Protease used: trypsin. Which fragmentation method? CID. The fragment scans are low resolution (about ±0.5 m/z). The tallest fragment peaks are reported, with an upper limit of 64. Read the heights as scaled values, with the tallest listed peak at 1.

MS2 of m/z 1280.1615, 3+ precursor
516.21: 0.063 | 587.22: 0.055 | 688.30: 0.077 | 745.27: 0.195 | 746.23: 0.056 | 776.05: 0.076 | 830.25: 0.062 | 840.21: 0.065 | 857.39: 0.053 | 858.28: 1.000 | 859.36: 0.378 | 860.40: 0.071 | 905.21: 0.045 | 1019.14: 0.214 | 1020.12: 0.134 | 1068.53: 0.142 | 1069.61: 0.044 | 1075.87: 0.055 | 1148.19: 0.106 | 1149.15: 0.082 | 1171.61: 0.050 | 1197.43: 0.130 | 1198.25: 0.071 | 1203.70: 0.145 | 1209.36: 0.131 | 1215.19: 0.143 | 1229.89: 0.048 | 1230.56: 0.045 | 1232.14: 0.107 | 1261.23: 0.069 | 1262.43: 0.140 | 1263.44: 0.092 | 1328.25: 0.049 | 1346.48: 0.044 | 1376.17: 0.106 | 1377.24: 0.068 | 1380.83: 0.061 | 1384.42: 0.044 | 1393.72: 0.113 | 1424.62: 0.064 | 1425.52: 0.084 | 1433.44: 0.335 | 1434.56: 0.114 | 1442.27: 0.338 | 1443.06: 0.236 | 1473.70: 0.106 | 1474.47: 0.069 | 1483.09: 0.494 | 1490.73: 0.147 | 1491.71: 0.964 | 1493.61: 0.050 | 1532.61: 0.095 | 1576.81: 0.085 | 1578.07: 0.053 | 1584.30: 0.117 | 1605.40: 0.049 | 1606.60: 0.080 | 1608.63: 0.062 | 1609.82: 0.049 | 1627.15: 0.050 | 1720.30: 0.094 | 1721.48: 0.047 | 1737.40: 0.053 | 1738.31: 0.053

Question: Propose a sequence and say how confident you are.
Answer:
  [TMT6plex]-GASAATGIPLES[Phospho]DEDS[Phospho]NDNDNDLENENC[Carbamidomethyl]MHTN, 98%

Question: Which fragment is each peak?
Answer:
| m/z | ion |
|---|---|
| 776.05 | y6+ |
| 905.21 | y7+ |
| 1019.14 | y8+ |
| 1148.19 | y9+ |
| 1261.23 | y10+ |
| 1376.17 | y11+ |
| 1605.40 | y13+ |
| 1442.27 | y23++ |
| 1490.73 | y24++ |
| 516.21 | b4+ |
| 587.22 | b5+ |
| 688.30 | b6+ |
| 745.27 | b7+ |
| 858.28 | b8+ |
| 1197.43 | b11+ |
| 1608.63 | b14+ |
| 1232.14 | b21++ |
| 1393.72 | y23-H3PO4++ |
| 1433.44 | y23-H2O++ |
| 840.21 | b8-H2O+ |
| 1483.09 | b26-H3PO4++ |
| 1068.53 | b10+ or b19-H3PO4++ |
| 746.23 | b7+ iso1 |
| 859.36 | b8+ iso1 |
| 1020.12 | y8+ iso1 |
| 1149.15 | y9+ iso1 |
| 1198.25 | b11+ iso1 |
| 1377.24 | y11+ iso1 |
| 1609.82 | b14+ iso1 |

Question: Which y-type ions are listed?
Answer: y6, y7, y8, y9, y10, y11, y13, y23 and y24.